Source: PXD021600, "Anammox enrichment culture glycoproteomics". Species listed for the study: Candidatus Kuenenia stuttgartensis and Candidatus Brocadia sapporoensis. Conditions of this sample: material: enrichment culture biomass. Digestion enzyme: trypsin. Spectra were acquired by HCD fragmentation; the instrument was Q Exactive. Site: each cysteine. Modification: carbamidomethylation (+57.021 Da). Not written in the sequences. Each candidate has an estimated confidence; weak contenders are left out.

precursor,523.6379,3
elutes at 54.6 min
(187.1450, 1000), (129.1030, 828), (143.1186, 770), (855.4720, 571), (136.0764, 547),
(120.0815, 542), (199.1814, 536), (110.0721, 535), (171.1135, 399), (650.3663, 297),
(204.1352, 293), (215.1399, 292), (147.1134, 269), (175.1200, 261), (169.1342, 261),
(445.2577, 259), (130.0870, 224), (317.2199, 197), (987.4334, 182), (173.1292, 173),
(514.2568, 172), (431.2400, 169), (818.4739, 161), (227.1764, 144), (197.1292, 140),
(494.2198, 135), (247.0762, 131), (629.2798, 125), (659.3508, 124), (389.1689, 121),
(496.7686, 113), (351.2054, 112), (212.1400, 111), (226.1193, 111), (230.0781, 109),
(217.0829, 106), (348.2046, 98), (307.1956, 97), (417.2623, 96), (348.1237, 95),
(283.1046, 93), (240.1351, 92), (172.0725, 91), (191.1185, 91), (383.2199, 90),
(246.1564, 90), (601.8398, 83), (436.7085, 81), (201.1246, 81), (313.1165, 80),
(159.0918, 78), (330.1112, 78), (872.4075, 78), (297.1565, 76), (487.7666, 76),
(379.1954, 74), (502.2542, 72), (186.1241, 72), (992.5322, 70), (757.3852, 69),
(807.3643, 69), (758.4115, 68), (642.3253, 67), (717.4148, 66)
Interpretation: GIVPPIHPVIDQQR
Estimated confidence: confident
Monoisotopic mass: 1567.8835 Da
Precursor error: +5.4 ppm
Bonds covered: 8 of 13
Protein: Type-1 blue copper-containing cupredoxin (KsCSTR_49510, Q1PVE2)
Species: Kuenenia stuttgartiensis
Precursor neutral mass: 1567.892 Da
Peak annotations: 110.07 is imm(H), 143.12 is a2, 171.11 is b2, 175.12 is y1, 348.20 is internal-PIH, 431.24 is y3, 445.26 is internal-PPIH, 487.77 is y8-H2O(2+), 496.77 is y8(2+), 601.84 is y10(2+), 642.33 is y5-NH3, 650.37 is y11(2+), 659.35 is y5, 855.47 is y7, 992.53 is y8